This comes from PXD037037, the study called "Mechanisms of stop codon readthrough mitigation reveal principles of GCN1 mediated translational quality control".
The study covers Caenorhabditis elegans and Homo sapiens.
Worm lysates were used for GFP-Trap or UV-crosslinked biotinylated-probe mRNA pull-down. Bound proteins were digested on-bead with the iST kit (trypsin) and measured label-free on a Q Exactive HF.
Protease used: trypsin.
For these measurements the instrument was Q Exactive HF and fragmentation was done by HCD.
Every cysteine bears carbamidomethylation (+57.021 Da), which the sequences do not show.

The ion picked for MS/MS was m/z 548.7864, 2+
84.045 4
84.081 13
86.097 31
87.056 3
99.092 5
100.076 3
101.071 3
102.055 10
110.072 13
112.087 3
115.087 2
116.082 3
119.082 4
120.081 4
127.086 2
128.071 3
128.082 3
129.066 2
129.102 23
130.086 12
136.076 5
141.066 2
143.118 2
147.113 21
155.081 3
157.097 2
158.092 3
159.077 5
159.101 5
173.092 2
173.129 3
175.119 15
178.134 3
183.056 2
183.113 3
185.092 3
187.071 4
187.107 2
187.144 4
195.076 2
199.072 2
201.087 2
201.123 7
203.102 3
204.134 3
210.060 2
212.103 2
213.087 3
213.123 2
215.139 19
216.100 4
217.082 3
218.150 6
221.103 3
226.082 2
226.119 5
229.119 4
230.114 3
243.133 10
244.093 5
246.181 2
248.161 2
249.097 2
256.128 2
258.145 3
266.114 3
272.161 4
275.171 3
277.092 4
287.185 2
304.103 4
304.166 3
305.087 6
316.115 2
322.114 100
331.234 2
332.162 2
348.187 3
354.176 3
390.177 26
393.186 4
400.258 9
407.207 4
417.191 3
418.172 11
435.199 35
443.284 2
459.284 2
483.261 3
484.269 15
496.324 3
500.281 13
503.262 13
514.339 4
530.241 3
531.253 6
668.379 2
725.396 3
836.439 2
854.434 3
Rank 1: LEEGPAPQQK
Confidence: 99%
Mods: none | Formula: C47H77N13O17 | Mass error: +2.0 ppm | Cleavages seen: 6 of 9 | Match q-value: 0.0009 | From protein: Large ribosomal subunit protein uL22m (mrpl-22, Q9XX18) | Location: 223-232 | Order not shown by the fragments: L1-E2, P5-A6, P7-Q8
Fragment annotation: 84.045 -> immonium E-H2O; 84.081 -> immonium K-NH3; 86.097 -> immonium L/I; 101.071 -> immonium Q; 102.055 -> immonium E; 129.102 -> y1-H2O; 130.086 -> y1-NH3; 147.113 -> y1; 215.139 -> a2; 243.133 -> b2; 258.145 -> y2-NH3; 275.171 -> y2; 483.261 -> y4-NH3; 500.281 -> y4; 668.379 -> y6; 725.396 -> y7; 854.434 -> y8